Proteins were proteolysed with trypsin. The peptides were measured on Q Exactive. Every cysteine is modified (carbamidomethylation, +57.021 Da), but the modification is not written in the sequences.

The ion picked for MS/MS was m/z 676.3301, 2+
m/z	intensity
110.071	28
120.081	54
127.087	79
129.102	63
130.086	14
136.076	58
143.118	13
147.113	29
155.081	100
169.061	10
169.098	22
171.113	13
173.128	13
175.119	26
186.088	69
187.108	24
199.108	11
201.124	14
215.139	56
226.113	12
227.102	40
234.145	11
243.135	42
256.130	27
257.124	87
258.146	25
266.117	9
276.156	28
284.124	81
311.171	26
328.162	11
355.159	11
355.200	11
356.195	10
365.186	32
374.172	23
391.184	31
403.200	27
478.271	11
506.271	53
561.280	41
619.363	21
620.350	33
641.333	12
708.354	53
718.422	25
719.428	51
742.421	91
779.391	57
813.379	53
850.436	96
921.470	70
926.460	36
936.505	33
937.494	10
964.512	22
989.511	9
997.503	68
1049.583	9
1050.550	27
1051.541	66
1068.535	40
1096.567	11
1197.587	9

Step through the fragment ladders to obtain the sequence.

A precursor at m/z 676.3301 with charge 2+ means a neutral mass of 1350.646 Da.

For the y series, read from the C-terminus and start from water plus a proton (19.018):
y1 147.113: +128.095 = K
y2 276.156: +129.043 = E
y3 391.184: +115.028 = D
y5 561.280: +170.096 = perhaps A + V, or G + L/I (order unknown)
y6 708.354: +147.074 = F
y7 779.391: +71.037 = A
y8 850.436: +71.045 = A
y9 921.470: +71.034 = A
y10 1068.535: +147.065 = F
y11 1197.587: +129.052 = E
From the last y ion up to MH+: 154.07 = perhaps G + P (order unknown)

Start at 1.007 (a proton) and follow the b series from the N-terminus:
b2 155.081: +154.074 = perhaps G + P (order unknown)
b3 284.124: +129.043 = E

Sequence with mass gaps: [154.074]EFAAAF[170.096]DEK.

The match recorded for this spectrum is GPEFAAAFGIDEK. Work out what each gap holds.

GP accounts for the 154.074 gap (calc. 154.074).
GI accounts for the 170.096 gap (calc. 170.106).
Its calculated mass is 1350.646 Da, and the precursor gives 1350.646.

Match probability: 0.99
Ions assigned:
155.081: b2
850.436: y8
284.124: b3
127.087: a2
921.470: y9
129.102: y1-H2O
779.391: y7
120.081: imm. F
708.354: y6
561.280: y5
1068.535: y10
391.184: y3
147.113: y1
276.156: y2
256.130: a3
258.146: y2-H2O
374.172: int(PEF)
130.086: y1-NH3
266.117: b3-H2O
1197.587: y11
Probably co-isolated: ANAVALGDYLMSK [z=2] - b2 186.088, y2 234.145, b3 257.124, b4 356.195, y3 365.186, y4 478.271, y5 641.333, y7 813.379, y8 926.460, y9 997.503, y10 1096.567